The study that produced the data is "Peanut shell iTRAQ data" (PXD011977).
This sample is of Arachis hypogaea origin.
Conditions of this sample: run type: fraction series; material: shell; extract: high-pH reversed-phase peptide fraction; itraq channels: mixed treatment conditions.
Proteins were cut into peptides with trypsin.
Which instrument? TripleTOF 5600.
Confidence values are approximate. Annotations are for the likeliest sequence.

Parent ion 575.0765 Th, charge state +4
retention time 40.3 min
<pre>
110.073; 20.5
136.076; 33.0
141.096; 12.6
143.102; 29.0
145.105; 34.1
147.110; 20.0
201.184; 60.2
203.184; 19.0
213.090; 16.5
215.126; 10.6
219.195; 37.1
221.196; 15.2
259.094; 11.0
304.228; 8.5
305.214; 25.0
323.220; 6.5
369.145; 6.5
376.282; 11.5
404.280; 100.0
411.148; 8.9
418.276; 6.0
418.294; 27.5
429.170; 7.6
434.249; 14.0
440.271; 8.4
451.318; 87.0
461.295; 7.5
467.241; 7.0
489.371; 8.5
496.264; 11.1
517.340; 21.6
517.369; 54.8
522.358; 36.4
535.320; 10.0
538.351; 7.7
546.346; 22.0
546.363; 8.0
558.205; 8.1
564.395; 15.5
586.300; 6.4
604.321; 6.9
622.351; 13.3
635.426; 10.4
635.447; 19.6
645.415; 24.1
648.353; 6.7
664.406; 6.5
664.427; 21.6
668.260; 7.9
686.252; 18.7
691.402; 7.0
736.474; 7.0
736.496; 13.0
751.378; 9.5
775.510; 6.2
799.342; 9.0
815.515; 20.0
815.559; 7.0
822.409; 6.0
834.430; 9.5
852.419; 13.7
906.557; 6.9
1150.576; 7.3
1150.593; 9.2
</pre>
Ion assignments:
- 305.21: cleaved tag
- 376.28: a1+
- 404.28: b1+
- 418.28: y5++
- 451.32: y1+
- 489.37: a2+
- 517.37: b2+
- 522.36: y2+
- 558.21: int. PDSEE
- 635.45: y3+
- 664.43: b3+
- 736.50: y4+
Top candidate: [iTRAQ8plex]-VIFPDSEEQLVTLAK[iTRAQ8plex]
Confidence: almost certain, 99%
Modified residues: an iTRAQ 8-plex tag on the N-terminus and an iTRAQ 8-plex tag on K15 | Molecular formula: C91[13C]14H173N23[15N]2O31 | Intensity explained: 35% | Bond coverage: 8 of 14 | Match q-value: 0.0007 | Neutral mass: 2296.277 Da